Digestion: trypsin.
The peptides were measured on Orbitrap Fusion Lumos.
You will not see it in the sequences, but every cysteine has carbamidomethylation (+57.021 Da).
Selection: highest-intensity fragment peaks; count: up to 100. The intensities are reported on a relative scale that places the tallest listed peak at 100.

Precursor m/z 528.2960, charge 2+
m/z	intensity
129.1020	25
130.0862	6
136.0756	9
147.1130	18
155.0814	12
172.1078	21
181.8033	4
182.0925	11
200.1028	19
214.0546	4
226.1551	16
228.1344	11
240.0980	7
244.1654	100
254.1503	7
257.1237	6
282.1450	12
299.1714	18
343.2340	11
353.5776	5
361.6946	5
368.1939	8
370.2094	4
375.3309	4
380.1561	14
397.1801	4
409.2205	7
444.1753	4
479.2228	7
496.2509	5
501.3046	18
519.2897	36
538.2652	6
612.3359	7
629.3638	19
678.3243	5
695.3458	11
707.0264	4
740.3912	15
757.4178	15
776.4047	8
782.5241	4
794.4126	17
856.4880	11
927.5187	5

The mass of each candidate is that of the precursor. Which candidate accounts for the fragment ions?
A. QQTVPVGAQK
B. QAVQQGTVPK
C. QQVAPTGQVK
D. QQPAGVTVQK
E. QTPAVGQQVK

B: QAVQQGTVPK.

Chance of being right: 99%
Assigned peaks:
244.1654	y2
519.2897	precursor-H2O(2+)
129.1020	y1-H2O
172.1078	a2
629.3638	y6
200.1028	b2
501.3046	y5
147.1130	y1
299.1714	b3
794.4126	b8-H2O
226.1551	y2-H2O
757.4178	y7
740.3912	y7-NH3
282.1450	b3-NH3
695.3458	b7-H2O
856.4880	y8
228.1344	internal VQ
182.0925	b2-H2O
343.2340	y3
612.3359	y6-NH3
409.2205	b4-H2O
538.2652	b5-NH3
130.0862	y1-NH3
257.1237	internal QQ
927.5187	y9
370.2094	y7-H2O(2+)